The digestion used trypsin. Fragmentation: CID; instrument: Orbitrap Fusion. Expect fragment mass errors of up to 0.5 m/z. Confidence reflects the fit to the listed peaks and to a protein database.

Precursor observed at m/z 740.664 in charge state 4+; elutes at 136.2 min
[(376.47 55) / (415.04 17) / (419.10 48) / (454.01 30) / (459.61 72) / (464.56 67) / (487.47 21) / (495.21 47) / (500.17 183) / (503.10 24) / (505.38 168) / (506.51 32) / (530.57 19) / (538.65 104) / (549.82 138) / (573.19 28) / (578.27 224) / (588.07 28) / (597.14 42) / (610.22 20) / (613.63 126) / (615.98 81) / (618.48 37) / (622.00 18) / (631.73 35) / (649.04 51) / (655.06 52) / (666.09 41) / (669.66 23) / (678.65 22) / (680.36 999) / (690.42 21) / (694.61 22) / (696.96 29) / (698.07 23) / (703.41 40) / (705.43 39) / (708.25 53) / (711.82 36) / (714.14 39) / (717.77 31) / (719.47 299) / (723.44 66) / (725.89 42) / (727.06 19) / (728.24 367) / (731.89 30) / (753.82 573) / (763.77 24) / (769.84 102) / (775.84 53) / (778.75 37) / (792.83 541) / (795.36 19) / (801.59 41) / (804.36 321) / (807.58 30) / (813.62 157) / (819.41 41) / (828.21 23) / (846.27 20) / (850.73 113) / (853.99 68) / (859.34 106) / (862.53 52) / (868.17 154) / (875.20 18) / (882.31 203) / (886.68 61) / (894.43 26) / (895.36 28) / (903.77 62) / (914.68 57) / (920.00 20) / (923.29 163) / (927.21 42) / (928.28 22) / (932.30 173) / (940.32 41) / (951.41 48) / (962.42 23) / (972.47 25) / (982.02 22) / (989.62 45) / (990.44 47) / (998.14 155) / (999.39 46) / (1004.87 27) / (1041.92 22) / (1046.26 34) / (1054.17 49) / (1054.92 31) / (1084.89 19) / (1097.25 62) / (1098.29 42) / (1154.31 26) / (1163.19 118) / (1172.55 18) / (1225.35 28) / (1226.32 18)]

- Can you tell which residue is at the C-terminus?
  K, lysine.

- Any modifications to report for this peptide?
  Affirmative: a TMT 6/10/11-plex tag on the N-terminus, carbamidomethylation on C4, a TMT 6/10/11-plex tag on K20 and a TMT 6/10/11-plex tag on K21.

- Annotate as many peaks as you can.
  y6++ at 538.65; y9++ +PSV at 680.36; y10++ +F at 753.82; y11++ +T at 804.36; y12++ +Q at 868.17; y14++ +GA at 932.30; b2+ +(tmt)-FQ at 505.38; b11++ at 728.24; y14-H2O++ at 923.29; b12-H2O++ at 792.83; b2+ isotope at 506.51

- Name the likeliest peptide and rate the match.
  (tmt)-FQYC(cam)VAVGAQTFPSVSAPSK(tmt)K(tmt)
Match confidence: confident